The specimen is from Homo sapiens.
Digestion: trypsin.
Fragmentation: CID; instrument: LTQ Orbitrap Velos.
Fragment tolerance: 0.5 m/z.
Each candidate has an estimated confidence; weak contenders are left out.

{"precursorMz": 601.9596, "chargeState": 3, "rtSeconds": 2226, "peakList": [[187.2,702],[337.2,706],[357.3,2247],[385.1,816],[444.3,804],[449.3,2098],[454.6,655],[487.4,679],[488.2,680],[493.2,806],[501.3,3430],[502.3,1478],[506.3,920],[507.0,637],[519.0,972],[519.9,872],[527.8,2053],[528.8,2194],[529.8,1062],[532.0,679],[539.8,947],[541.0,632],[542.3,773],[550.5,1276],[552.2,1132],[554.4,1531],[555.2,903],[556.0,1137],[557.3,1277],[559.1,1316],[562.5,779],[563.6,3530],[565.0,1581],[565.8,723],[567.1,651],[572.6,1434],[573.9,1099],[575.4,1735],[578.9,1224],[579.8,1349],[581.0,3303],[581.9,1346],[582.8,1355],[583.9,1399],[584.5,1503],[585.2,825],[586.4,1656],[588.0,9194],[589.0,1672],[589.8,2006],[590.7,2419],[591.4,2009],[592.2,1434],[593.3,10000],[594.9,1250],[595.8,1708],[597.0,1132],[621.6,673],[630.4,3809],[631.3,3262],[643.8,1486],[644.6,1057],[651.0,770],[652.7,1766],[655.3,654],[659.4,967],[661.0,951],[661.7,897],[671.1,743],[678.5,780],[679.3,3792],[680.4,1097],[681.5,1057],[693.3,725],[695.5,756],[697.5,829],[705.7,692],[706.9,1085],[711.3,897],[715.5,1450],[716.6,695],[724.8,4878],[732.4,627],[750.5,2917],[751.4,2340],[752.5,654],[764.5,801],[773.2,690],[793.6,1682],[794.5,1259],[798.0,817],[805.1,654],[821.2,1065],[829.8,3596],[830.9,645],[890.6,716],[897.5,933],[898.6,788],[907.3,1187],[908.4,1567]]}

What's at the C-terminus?
Lysine, K.

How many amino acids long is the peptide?
16 residues long.

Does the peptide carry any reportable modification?
Yes, namely oxidation on M8.

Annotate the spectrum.
  357.3 y3 +PIK
  444.3 y4 +S
  501.3 y5 +G
  630.4 y6 +E
  793.6 y7 +Y
  527.8 y9(2+) +M[+15.9949]N
  563.6 y10(2+) +A
  679.3 b6
  750.5 b7 +A
  897.5 b8 +M[+15.9949]
  449.3 b8(2+)
  506.3 b9(2+) +N
  588.0 b10(2+) +Y
  829.8 b15(2+)
  732.4 b7-H2O
  502.3 y5 13C
  680.4 b6 13C

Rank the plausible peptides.
HIVEAEAM[+15.9949]NYEGSPIK
Est. probability: 99%